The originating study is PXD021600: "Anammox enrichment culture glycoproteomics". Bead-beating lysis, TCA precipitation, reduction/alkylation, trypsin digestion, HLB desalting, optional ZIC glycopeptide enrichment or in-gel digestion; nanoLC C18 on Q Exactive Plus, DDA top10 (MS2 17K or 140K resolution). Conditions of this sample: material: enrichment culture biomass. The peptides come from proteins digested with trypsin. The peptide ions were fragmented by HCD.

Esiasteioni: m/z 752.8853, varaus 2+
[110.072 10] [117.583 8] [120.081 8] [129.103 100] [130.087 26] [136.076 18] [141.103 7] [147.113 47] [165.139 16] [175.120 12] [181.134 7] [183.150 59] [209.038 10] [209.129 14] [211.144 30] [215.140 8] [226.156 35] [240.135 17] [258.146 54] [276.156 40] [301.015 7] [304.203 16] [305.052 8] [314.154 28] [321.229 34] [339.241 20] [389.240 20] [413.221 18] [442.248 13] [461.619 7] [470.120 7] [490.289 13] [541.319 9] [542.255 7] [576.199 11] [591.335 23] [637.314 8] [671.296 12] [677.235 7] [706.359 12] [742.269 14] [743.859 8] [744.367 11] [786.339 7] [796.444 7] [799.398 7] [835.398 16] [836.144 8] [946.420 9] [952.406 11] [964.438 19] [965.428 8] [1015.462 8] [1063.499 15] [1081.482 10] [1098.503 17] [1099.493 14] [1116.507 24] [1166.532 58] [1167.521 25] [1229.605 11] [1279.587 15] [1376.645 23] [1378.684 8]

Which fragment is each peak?
y1: 147.113
y2: 276.156
y3: 389.240
y4: 490.289
y5: 591.335
y6: 706.359
y7: 835.398
y8: 964.438
y9: 1063.499
y10: 1166.532
y11: 1279.587
y12: 1376.645
b2: 226.156
b3: 339.241
b4: 442.248
b5: 541.319
b7: 799.398
b9: 1015.462
b10: 1116.507
b11: 1229.605
y1-H2O: 129.103
y1-NH3: 130.087
y2-H2O: 258.146
y8-H2O: 946.420
b2-NH3: 209.129
b3-H2O: 321.229
b10-H2O: 1098.503
b10-NH3: 1099.493
prec-NH3++: 744.367
int. PI-CO: 183.150
int. PI: 211.144
int. TI: 215.140
int. PIC: 314.154
int. PICV: 413.221

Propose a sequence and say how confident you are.
KPICVEEDTTIEK
P(correct): 0.99

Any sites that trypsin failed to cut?
Zero missed sites.

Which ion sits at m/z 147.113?
Peak m/z 147.113 -> y1: the last residue (K), charge 1+.

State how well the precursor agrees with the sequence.
By calculation the m/z is 752.8818, which means an error of +4.6 ppm.

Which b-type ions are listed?
b2, b3, b4, b5, b7, b9, b10 and b11.